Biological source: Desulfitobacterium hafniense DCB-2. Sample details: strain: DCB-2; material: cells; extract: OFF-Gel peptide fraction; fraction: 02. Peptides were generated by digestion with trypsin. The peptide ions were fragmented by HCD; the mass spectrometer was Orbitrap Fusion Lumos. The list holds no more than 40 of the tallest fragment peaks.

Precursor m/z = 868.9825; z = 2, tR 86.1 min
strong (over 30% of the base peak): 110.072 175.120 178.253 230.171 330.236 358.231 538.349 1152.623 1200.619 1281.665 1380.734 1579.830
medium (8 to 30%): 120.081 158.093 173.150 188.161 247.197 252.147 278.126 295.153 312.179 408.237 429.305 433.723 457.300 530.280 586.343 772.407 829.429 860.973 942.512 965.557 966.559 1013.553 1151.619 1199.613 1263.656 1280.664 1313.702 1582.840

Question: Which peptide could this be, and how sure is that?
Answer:
* (+229.16)-QVEGEGLAADLLHR, probability 0.99

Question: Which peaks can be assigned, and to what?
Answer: 110.072 = H immonium | 158.093 = y1-17 | 175.120 = y1 | 230.171 = intact tag | 295.153 = y2-17 | 312.179 = y2 | 330.236 = a1 | 358.231 = b1 | 408.237 = y3-17 | 429.305 = a2 | 457.300 = b2 | 538.349 = y4 | 586.343 = b3 | 772.407 = b5 | 829.429 = b6 | 942.512 = b7 | 965.557 = y9 | 1013.553 = b8 | 1151.619 = y11 | 1199.613 = b10 | 1280.664 = y12

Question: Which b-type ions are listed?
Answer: b1, b2, b3, b5, b6, b7, b8 and b10.